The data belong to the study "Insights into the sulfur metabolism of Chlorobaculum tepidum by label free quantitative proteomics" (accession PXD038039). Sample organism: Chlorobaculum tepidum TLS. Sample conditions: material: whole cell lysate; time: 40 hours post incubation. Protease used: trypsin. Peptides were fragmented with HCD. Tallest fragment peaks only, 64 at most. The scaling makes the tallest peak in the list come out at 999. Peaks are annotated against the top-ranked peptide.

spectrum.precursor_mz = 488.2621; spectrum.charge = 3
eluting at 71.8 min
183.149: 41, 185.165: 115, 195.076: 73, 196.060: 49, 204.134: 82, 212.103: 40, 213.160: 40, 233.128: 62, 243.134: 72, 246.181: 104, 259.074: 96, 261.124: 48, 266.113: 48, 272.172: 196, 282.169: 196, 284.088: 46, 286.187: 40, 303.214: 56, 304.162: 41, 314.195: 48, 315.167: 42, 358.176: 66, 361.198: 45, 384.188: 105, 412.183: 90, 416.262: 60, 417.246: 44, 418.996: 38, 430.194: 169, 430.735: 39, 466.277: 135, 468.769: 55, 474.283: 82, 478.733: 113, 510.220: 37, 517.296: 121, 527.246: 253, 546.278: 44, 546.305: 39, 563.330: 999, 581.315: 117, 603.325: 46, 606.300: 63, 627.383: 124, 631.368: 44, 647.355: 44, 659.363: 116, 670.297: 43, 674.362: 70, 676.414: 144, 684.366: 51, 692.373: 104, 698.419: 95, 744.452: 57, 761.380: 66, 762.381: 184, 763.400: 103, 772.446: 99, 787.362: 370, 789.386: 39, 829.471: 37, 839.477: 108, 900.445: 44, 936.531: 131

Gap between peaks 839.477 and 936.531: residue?
The residue matching the gap of 97.054 is proline (P), residue mass 97.053.

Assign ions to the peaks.
| m/z | ion |
|---|---|
| 233.128 | internal PY-CO |
| 261.124 | internal PY |
| 282.169 | y4(2+) |
| 286.187 | y2-NH3 |
| 303.214 | y2 |
| 315.167 | b3 |
| 358.176 | internal PPY |
| 412.183 | b4-H2O |
| 430.194 | b4 |
| 466.277 | y3 |
| 468.769 | y7(2+) |
| 510.220 | b5-NH3 |
| 517.296 | y8(2+) |
| 527.246 | b5 |
| 546.305 | y4-NH3 |
| 563.330 | y4 |
| 676.414 | y5 |
| 787.362 | b7 |
| 839.477 | y6 |
| 900.445 | b8 |
| 936.531 | y7 |

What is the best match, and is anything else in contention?
KADDPPYLPYKR (very strong)
Further peaks fit a co-eluting peptide: QGDAELWR (2+), giving y2 361.198, y3 474.283, y4 603.325, y5 674.362, y6 789.386